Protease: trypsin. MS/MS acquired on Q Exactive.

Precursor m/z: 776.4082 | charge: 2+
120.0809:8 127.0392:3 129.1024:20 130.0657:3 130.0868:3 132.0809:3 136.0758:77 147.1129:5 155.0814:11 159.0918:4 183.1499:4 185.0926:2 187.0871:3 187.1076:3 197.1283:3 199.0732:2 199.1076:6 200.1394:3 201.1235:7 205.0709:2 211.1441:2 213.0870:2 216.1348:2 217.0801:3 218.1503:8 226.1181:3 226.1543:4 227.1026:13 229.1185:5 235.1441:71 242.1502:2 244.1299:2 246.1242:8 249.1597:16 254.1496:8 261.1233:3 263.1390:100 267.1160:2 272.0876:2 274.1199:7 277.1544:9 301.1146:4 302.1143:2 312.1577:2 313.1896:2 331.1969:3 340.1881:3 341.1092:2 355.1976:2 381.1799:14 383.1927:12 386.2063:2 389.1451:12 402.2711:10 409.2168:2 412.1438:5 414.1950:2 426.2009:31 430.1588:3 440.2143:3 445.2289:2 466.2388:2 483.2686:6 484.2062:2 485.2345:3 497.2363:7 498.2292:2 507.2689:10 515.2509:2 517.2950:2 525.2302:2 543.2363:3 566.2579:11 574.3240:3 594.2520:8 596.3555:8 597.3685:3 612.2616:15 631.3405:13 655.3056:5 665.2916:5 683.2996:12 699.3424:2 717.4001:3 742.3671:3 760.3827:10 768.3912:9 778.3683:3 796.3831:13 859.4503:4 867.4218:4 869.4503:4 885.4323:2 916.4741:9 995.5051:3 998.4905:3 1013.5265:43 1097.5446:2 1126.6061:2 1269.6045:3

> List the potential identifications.
YVYLPGVEGGDAIAK [99%]

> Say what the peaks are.
y1-H2O+ 129.1024, y1-NH3+ 130.0868, Y immonium 136.0758, y1+ 147.1129, internal PG 155.0814, internal LP-CO 183.1499, y2-H2O+ 200.1394, y2-NH3+ 201.1235, internal LP 211.1441, y2+ 218.1503, internal VE 229.1185, a2+ 235.1441, internal YL-CO 249.1597, internal PGV 254.1496, b2+ 263.1390, internal YL 277.1544, internal GGDA 301.1146, internal PGVE 383.1927, y4+ 402.2711, b3+ 426.2009, internal PGVEG 440.2143, internal PGVEGG 497.2363, y11++ 507.2689, y5+ 517.2950, y6+ 574.3240, y7+ 631.3405, y8-H2O+ 742.3671, y8+ 760.3827, y9+ 859.4503, y10+ 916.4741, y11+ 1013.5265, y12+ 1126.6061